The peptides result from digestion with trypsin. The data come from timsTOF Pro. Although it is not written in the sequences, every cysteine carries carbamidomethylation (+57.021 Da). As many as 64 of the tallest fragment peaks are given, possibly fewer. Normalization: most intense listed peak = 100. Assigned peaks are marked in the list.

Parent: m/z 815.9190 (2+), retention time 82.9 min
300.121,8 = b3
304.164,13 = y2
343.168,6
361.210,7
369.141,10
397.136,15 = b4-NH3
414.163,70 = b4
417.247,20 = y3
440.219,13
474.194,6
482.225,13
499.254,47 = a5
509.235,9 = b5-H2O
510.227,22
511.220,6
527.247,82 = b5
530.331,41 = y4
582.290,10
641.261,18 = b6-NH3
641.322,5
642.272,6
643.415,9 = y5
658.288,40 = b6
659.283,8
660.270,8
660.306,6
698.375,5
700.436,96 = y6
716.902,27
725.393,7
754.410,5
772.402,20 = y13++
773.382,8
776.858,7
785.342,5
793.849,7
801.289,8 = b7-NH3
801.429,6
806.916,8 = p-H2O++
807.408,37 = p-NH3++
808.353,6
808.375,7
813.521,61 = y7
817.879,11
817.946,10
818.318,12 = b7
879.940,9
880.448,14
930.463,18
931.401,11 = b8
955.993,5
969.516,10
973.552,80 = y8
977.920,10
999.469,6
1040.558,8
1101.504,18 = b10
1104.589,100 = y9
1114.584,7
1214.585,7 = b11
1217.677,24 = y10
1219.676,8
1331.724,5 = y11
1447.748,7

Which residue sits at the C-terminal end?
R = arginine.

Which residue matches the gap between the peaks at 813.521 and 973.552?
Gap 160.031: cysteine (C) with carbamidomethylation, residue mass 160.031.

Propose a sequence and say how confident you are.
SPDNIMCLGILIER
Estimated probability: 99%

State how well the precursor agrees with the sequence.
Compared with the calculated m/z (815.9182), the error amounts to +1.0 ppm.

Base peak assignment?
Assignment for m/z 1104.589: y9, i.e. the last 9 residues (MCLGILIER), charge 1+.

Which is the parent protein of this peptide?
Uncharacterized protein (XAT740_LOCUS49841, A0A816BZI4, Adineta ricciae), residues 253 to 266.